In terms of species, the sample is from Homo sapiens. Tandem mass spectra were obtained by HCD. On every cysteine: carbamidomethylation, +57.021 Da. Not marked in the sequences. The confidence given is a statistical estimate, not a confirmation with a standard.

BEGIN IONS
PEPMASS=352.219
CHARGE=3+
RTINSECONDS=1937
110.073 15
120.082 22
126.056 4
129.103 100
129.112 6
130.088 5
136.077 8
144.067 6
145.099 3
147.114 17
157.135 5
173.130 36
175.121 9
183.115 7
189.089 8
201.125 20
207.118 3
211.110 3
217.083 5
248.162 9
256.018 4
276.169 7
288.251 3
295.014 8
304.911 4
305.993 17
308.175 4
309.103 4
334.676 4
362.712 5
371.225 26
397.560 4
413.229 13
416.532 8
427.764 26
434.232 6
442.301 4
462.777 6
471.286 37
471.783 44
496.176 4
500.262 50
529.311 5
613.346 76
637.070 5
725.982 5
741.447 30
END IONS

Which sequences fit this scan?
LSLKLSHTR
Confidence: 99%
Other contenders: nothing close

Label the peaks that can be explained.
613.35 is y(5), 500.26 is y(4), 471.29 is y(8)^2, 173.13 is a(2), 741.45 is y(6), 371.23 is y(6)^2, 427.76 is y(7)^2, 201.13 is b(2), 110.07 is immonium H, 413.23 is y(3), 175.12 is y(1), 183.12 is b(2)-H2O, 276.17 is y(2), 362.71 is y(6)-NH3^2, 207.12 is y(3)^2

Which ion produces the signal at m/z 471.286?
m/z 471.286 = y(8)^2; the last 8 residues (SLKLSHTR), charge 2+.